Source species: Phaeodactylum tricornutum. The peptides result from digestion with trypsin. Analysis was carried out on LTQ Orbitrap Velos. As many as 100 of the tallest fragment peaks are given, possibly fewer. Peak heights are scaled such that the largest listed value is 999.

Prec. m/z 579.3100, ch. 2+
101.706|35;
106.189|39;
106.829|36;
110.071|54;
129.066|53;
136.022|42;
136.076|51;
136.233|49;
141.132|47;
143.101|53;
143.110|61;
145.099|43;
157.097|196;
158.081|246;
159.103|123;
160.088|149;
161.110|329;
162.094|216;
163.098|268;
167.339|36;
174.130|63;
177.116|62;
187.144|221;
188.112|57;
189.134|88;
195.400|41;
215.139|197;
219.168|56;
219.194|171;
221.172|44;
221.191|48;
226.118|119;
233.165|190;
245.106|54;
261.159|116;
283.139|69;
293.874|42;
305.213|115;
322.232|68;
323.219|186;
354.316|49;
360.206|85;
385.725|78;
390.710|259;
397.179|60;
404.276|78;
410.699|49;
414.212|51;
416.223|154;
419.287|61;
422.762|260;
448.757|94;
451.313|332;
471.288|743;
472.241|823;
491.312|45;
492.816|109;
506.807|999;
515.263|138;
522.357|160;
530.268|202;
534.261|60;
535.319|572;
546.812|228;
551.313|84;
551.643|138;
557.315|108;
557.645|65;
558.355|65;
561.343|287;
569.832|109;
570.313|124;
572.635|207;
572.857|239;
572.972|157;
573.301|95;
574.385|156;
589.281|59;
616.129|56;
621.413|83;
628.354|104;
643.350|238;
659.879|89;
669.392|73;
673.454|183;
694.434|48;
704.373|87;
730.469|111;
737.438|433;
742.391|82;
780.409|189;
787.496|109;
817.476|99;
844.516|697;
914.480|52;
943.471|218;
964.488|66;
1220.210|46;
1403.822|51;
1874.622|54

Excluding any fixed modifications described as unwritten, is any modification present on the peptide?
No modifications to list.

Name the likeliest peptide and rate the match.
TIYHLNPSGR
Reliability: 99%

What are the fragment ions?
110.071 immonium H; 136.076 immonium Y; 187.144 a2; 215.139 b2; 390.710 y7 2+; 416.223 y4; 472.241 y8 2+; 515.263 b4; 530.268 y5; 628.354 b5; 643.350 y6; 742.391 b6; 780.409 y7; 943.471 y8

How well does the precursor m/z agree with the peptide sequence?
The error is +5.6 ppm, given a calculated m/z of 579.3067.